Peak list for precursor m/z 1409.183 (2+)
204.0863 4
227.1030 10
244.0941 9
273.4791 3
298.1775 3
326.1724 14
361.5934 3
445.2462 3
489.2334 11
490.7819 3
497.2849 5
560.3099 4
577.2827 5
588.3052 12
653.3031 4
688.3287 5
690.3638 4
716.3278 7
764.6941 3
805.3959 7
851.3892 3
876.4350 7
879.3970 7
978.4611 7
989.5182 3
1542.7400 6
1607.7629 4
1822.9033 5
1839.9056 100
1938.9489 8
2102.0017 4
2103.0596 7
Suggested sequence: DQFPEVYVPTVFENYIADIEVDSK 0.90
Elemental formula: C130H189N27O43
Calculated monoisotopic mass: 2816.3433 Da
Backbone bonds with an ion: 10 of 23
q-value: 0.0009
Neutral mass: 2816.351 Da
Marked peaks:
- internal-PE, 227.1030
- b2, 244.0941
- internal-VPT, 298.1775
- internal-PEV, 326.1724
- internal-PTVF, 445.2462
- internal-PEVY, 489.2334
- y5, 577.2827
- internal-PEVYV, 588.3052
- a6, 688.3287
- y6, 690.3638
- b6, 716.3278
- y7, 805.3959
- y8, 876.4350
- b7, 879.3970
- b8, 978.4611
- y9, 989.5182
- y13, 1542.7400
- y16, 1839.9056

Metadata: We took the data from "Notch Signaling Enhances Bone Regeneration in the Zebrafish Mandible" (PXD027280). Source organism: Danio rerio. Recorded for this sample: material: regenerating mandible tissue. Protein digestion was performed with trypsin. Instrument: Q Exactive HF. Fragments with a clear isotope pattern were recalculated as singly charged ions.